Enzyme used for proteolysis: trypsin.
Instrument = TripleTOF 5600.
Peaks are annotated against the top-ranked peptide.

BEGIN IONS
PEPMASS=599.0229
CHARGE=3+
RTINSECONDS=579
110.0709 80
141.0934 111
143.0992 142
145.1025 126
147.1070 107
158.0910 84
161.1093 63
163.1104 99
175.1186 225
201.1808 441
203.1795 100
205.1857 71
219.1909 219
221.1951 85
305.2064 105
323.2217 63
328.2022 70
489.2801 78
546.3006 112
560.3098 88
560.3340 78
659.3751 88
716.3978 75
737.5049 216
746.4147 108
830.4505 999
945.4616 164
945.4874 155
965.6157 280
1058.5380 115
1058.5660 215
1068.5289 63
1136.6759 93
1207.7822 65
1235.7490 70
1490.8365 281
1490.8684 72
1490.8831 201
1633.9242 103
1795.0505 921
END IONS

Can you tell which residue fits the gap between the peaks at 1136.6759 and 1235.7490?
The gap amounts to 99.0731; the matching residue is valine (V) at residue mass 99.0684.

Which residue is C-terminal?
Arginine, symbol R.

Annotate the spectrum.
175.1186: y1
489.2801: y5
560.3098: y6
659.3751: y7
716.3978: y8
830.4505: y10
945.4874: y11
1058.5660: y12
737.5049: b1
965.6157: b3
1136.6759: b6
1235.7490: b7
158.0910: y1-NH3
328.2022: y3-NH3
560.3340: b6-NH3++
1490.8365: b11-NH3
1795.0505: p

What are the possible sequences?
(itraq8)-K(itraq8)LDGGGVASGGLR (prob. 99%)

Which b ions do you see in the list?
b1, b3, b6 and b7.

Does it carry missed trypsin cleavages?
Missed sites: 1, after K1.

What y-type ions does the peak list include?
y1, y5, y6, y7, y8, y10, y11 and y12.

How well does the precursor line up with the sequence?
theoretical_mz=599.0264; error=-5.8 ppm.